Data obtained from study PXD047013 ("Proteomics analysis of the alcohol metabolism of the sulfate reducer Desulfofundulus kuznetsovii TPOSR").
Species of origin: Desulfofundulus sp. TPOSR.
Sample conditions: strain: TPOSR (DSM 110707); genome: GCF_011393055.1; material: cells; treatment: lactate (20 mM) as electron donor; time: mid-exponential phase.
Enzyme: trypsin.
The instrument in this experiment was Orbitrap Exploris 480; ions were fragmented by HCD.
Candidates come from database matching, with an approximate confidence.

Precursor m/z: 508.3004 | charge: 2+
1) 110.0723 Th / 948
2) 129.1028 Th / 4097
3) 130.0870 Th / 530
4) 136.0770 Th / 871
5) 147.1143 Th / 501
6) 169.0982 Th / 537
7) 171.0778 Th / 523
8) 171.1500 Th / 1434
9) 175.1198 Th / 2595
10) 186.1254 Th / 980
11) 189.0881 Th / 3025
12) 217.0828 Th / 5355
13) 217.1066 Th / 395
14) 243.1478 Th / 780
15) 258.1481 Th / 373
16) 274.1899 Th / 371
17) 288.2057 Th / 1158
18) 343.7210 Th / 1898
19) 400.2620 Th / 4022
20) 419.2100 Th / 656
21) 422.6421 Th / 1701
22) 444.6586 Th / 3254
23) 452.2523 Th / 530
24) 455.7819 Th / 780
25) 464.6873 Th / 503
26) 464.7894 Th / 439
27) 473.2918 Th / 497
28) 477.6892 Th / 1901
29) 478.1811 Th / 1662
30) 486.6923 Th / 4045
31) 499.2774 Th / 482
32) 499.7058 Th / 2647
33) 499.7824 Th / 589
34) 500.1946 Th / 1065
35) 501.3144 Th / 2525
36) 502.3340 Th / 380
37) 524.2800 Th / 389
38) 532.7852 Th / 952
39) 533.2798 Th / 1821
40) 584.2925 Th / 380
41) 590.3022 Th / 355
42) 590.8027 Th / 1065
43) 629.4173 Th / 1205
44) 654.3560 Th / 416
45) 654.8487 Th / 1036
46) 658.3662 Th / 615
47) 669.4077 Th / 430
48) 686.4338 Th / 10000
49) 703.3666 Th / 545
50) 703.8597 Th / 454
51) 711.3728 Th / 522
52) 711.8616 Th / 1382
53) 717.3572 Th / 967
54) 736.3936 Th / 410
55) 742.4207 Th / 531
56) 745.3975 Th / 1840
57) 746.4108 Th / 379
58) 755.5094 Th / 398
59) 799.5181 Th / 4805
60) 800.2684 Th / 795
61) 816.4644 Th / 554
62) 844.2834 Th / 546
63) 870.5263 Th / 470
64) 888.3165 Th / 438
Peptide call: SEIGKNLVR
Certainty: 99%
Mods: none; Molecular formula: C43H78N14O14; Calculated mass: 1014.5822 Da; Bond coverage: 7 of 8; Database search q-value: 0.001; Neutral mass: 1014.586 Da
Peaks accounted for: y1 at 175.1198, y2 at 274.1899, y4 at 501.3144, y5 at 629.4173, y6 at 686.4338, y6^2 at 343.7210, y7 at 799.5181, y7^2 at 400.2620, y8^2 at 464.7894, b2 at 217.0828, b5^2 at 258.1481, b7 at 742.4207, y6-17 at 669.4077, y8-18^2 at 455.7819, a2 at 189.0881, p-17^2 at 499.7824, internal GK at 186.1254, internal KN at 243.1478